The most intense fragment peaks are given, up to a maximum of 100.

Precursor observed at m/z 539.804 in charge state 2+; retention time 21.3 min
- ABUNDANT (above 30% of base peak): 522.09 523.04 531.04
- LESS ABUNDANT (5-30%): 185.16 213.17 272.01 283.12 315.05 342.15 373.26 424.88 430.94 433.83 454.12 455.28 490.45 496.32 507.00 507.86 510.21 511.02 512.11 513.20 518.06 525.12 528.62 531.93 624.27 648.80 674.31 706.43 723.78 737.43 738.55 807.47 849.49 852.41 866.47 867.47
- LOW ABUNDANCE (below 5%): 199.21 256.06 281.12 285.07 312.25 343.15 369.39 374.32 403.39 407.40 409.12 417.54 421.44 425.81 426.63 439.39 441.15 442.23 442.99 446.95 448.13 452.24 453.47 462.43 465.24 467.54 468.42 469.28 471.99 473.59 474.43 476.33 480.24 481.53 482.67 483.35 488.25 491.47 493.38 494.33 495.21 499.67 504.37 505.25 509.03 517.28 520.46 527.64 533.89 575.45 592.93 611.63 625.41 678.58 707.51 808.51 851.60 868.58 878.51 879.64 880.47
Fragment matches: 373.26 [y3 +TPR], 510.21 [y4 +H], 624.27 [y5 +N], 737.43 [y6 +L], 866.47 [y7 +E], 433.83 [y7^2], 490.45 [y8^2 +I], 213.17 [b2 +VI], 342.15 [b3 +E], 455.28 [b4 +L], 706.43 [b6 +NH], 807.47 [b7 +T], 849.49 [y7-NH3], 424.88 [y7-H2O^2], 185.16 [a2], 531.04 [p-H2O^2], 625.41 [y5 13C], 707.51 [b6 13C], 738.55 [y6 13C], 808.51 [b7 13C], 867.47 [y7 13C]
Match: VIELNHTPR (0.99)
PTMs: none
Elemental formula: C47H79N15O14
Theoretical neutral mass: 1077.5931 Da
Explained intensity: 39%
Cleavages seen: 7 of 8
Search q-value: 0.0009
Observed mass: 1077.593 Da

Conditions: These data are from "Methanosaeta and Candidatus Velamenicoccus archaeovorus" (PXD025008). The sample: run type: fraction series; organism: Methanosaeta and Candidatus Velamenicoccus archaeovorus (enrichment culture); material: cells; medium: methanogenic medium with limonene as carbon source; fraction: gel slice 02. The digestion used trypsin. Precursors were fragmented using CID; instrument: LTQ Orbitrap Velos. Expect fragment mass errors of up to 0.5 m/z.